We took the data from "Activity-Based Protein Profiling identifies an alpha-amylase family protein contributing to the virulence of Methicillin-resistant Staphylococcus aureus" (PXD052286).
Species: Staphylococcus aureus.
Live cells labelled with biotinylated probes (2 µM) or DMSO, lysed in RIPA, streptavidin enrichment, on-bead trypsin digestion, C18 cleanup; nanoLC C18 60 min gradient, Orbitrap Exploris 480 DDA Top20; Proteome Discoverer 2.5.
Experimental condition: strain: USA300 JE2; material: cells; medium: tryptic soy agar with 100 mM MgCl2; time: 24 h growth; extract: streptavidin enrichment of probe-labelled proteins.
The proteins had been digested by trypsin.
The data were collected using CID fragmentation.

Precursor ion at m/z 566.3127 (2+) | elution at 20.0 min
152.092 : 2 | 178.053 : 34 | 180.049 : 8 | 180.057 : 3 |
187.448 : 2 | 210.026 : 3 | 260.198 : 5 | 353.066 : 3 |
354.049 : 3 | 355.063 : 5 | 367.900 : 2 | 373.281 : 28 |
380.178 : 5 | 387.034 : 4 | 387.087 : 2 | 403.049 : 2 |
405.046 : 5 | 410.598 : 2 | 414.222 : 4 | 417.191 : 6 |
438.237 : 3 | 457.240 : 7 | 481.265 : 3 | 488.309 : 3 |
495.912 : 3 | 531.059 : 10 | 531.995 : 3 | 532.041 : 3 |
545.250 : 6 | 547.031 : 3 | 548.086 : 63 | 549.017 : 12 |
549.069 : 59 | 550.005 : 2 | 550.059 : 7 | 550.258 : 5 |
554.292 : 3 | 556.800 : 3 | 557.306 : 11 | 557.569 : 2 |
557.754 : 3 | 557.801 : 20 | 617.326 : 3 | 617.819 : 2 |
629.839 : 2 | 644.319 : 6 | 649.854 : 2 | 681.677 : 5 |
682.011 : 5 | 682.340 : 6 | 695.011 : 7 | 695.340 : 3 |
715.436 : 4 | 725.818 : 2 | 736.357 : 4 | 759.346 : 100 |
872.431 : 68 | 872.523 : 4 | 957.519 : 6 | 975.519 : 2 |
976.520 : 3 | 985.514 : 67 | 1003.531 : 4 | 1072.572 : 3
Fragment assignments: 759.346 b6; 872.431 b7; 985.514 b8; 373.281 y3; 557.801 prec-NH3++; 557.306 prec-H2O++; 545.250 b4; 644.319 b5; 957.519 a8; 417.191 b3; 380.178 b6++; 260.198 y2; 715.436 y6; 488.309 y4; 975.519 y8
Call: RMEQVDLIK
Conf.: 0.99
Molecular formula: C48H86N14O15S
Precursor mass error: -0.8 ppm
Explained intensity: 50%
Bond coverage: 7 of 8
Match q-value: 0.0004
Source protein: HTH-type transcriptional regulator MgrA (mgrA, P0C1S0)